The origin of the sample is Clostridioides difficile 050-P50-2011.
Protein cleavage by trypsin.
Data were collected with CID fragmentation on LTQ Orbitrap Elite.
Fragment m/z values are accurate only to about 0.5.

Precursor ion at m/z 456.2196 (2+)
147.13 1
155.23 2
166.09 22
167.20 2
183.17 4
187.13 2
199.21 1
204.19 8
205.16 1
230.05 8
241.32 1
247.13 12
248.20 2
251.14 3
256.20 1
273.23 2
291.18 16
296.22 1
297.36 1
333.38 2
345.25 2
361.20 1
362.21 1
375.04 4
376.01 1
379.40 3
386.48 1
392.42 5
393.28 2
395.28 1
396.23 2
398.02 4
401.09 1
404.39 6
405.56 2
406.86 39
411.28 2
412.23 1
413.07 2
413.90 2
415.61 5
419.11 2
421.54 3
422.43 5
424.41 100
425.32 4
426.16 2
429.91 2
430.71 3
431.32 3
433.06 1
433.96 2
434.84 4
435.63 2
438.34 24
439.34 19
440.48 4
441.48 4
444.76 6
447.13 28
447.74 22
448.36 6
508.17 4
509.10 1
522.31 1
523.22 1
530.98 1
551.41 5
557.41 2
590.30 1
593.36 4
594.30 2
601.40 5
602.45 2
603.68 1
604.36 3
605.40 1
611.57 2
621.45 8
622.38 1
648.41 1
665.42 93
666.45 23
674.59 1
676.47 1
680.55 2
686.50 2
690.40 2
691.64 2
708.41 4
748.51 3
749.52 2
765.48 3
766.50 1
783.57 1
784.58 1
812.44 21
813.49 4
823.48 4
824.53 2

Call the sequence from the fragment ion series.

The 2+ precursor at m/z 456.2196 corresponds to a neutral mass of 910.425 Da.

y-ion series, C-terminus onward, starting at 19.018 (water plus a proton):
y2 204.19: +185.17 = maybe A + N, or G + K/Q; order not shown
y3 291.18: +86.99 = S
y4 404.39: +113.21 = L/I
y5 551.41: +147.02 = tentatively F, or M(+15.99)
y6 665.42: +114.01 = N
y7 812.44: +147.02 = tentatively F, or M(+15.99)
MH+ minus the last y ion: 98.99 = V

b series, N-terminal end first, starting from the mass of a proton (1.007):
b2 247.13: +246.12 = maybe D + M, or F + V, or M(+15.99) + V; order not shown
b4 508.17: +261.04 = maybe F + N, or M(+15.99) + N; order not shown
b5 621.45: +113.28 = L/I
b6 708.41: +86.96 = S
b7 765.48: +57.07 = G
Mass difference, last b ion to MH+ minus H2O: 127.94 = K/Q

That gives V{147.02}N{147.02}LSG(K/Q); these steps do not settle the rest. Mass does not tell L from I, so L stands for either.

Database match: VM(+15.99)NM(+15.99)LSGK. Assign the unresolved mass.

The gap of 147.02 is M(+15.99), calculated 147.035.
The gap of 147.02 is M(+15.99), calculated 147.035.
Its calculated mass is 910.425 Da, and the precursor gives 910.425.

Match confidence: very high
Peak assignments: 204.19 = y2, 247.13 = b2, 291.18 = y3, 404.39 = y4, 405.56 = y4 iso1, 406.86 = y7^2, 447.13 = p-18^2, 508.17 = b4, 509.10 = b4 iso1, 551.41 = y5, 593.36 = a5, 604.36 = b5-17, 605.40 = b5-17 iso1, 621.45 = b5, 622.38 = b5 iso1, 665.42 = y6, 666.45 = y6 iso1, 690.40 = b6-18, 708.41 = b6, 765.48 = b7, 766.50 = b7 iso1, 812.44 = y7, 813.49 = y7 iso1